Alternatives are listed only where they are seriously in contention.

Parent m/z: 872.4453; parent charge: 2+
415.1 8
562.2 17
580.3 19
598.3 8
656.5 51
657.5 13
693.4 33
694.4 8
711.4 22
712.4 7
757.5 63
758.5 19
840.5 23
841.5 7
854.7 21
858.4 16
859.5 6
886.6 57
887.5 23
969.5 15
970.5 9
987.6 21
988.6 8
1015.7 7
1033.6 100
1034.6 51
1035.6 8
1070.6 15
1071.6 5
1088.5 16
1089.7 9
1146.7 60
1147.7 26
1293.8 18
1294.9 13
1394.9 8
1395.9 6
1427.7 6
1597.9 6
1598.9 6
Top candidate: EGYTFLFETPLEGLK
Posterior probability: 0.99
PTMs: none
Elemental formula: C83H122N16O25
Monoisotopic mass: 1742.8767 Da
Error: -0.4 ppm
Share of listed intensity explained: 92%
Bond coverage: 8 of 14
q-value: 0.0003
Neutral mass: 1742.876 Da
Residues the ladder does not order: E1-Y3, P10-E12, G13-K15
Peak labels:
580.3  b(5)-18
598.3  b(5)
656.5  y(6)
657.5  y(6) 13C
693.4  b(6)-18
694.4  b(6)-18 13C
711.4  b(6)
712.4  b(6) 13C
757.5  y(7)
758.5  y(7) 13C
840.5  b(7)-18
841.5  b(7)-18 13C
858.4  b(7)
859.5  b(7) 13C
886.6  y(8)
887.5  y(8) 13C
969.5  b(8)-18
970.5  b(8)-18 13C
987.6  b(8)
988.6  b(8) 13C
1015.7  y(9)-18
1033.6  y(9)
1034.6  y(9) 13C
1070.6  b(9)-18
1088.5  b(9)
1089.7  b(9) 13C
1146.7  y(10)
1147.7  y(10) 13C
1293.8  y(11)
1294.9  y(11) 13C
1394.9  y(12)
1395.9  y(12) 13C
1427.7  b(12)

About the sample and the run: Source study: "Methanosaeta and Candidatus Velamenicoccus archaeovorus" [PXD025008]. The sample was digested using trypsin. Data were collected with CID fragmentation on LTQ Orbitrap Velos. The fragment scans are low resolution (about ±0.5 m/z).